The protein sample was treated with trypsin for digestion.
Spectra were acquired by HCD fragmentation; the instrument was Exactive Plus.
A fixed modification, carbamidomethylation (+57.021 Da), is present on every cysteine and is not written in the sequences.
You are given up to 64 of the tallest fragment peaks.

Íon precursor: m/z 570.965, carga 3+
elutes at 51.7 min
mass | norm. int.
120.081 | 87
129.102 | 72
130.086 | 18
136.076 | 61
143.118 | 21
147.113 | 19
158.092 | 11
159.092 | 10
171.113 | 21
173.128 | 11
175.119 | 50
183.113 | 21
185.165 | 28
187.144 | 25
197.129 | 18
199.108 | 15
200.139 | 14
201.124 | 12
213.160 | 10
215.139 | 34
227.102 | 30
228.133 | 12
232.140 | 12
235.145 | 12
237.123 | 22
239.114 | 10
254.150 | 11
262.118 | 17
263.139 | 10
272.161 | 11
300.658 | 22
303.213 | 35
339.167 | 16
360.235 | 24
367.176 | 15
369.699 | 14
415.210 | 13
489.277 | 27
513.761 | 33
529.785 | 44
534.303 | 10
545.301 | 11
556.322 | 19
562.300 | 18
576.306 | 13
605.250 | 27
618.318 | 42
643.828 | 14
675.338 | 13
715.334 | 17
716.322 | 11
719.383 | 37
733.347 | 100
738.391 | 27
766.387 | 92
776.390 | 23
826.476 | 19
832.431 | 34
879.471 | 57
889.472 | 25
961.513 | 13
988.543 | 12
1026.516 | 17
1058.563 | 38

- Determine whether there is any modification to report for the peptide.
  Yes. Mods: cyclisation to pyroglutamate on the N-terminus.

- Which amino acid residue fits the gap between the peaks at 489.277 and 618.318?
  The peaks are 129.041 apart, matching glutamate (E) with residue mass 129.043.

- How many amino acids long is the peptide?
  A total of 15 residues.

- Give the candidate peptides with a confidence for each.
  (-17.03)-QVLTHGFLVDEEGRK - confident

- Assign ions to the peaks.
  immonium F at 120.081, y1-H2O at 129.102, y1-NH3 at 130.086, y1 at 147.113, a2 at 183.113, int VL-CO at 185.165, int LT-CO at 187.144, int LT-H2O at 197.129, int VL at 213.160, int LT at 215.139, int TH at 239.114, y5-H2O++ at 300.658, y2 at 303.213, y3 at 360.235, y6++ at 367.176, y4 at 489.277, a5 at 534.303, b5 at 562.300, y5 at 618.318, y11++ at 643.828, y6-H2O at 715.334, y6-NH3 at 716.322, y6 at 733.347, a7 at 738.391, b7 at 766.387, b8 at 879.471, b9-NH3 at 961.513

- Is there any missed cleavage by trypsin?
  1, C-terminal to R14.

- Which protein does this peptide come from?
  Isoleucine--tRNA ligase (ileS, Q2RK59), residues 582 to 596 (shared; other genes: 1).

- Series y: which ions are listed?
  y1, y2, y3, y4, y5, y6 and y11.